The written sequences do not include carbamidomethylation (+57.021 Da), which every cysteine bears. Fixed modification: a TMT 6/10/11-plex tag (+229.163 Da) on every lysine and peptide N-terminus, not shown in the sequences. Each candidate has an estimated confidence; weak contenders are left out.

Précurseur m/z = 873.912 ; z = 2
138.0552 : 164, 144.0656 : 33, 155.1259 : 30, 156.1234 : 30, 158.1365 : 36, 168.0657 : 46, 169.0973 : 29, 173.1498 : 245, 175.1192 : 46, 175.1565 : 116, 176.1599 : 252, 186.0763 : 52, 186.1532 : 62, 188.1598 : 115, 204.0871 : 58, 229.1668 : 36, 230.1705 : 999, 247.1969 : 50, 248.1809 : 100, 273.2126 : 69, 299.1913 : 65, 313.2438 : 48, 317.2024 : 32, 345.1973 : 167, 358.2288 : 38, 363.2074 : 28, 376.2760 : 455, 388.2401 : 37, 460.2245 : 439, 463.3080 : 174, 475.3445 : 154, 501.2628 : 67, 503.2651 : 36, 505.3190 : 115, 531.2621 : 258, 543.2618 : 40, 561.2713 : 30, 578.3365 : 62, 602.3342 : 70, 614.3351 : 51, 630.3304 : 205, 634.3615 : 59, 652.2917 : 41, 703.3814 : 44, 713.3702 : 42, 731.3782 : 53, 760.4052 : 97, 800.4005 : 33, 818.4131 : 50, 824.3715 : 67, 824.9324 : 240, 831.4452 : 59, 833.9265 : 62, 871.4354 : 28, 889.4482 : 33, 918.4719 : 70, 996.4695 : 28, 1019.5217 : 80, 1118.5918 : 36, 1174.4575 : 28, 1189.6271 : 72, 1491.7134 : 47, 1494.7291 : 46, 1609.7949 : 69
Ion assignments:
376.28 → y1 +K
505.32 → y2 +E
634.36 → y3 +E
345.20 → b1 +D
460.22 → b2 +D
531.26 → b3 +A
630.33 → b4 +V
731.38 → b5 +T
818.41 → b6 +S
889.45 → b7 +A
703.38 → y4-H3PO4
760.41 → y5-H3PO4
831.45 → y6-H3PO4
918.47 → y7-H3PO4
1019.52 → y8-H3PO4
1118.59 → y9-H3PO4
1189.63 → y10-H3PO4
713.37 → b5-H2O
800.40 → b6-H2O
871.44 → b7-H2O
317.20 → a1
503.27 → a3
602.33 → a4
824.93 → precursor-H3PO4(2+)
230.17 → tag ion
Putative IDs:
1. DDAVTSAGS(ph)EEK (confidence 99%)
PTMs: phosphorylation on S9
Elemental formula: C63[13C]8H118N15[15N]2O31P
Intensity explained: 58%
Cleavages seen: 10 of 11
Protein match: Biorientation of chromosomes in cell division protein 1-like 1 (BOD1L1, Q8NFC6)
Species: Homo sapiens
Measured neutral mass: 1745.809 Da

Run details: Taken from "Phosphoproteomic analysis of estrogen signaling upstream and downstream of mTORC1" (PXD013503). Sample origin: Homo sapiens. Cells digested with trypsin, TMT-labelled, phosphopeptide-enriched and fractionated; LC-MS/MS on a Q Exactive. Conditions of this sample: strain: MCF-7; material: cells; mixed conditions: estrogen; estrogen plus rapamycin. Instrument for these spectra: Q Exactive.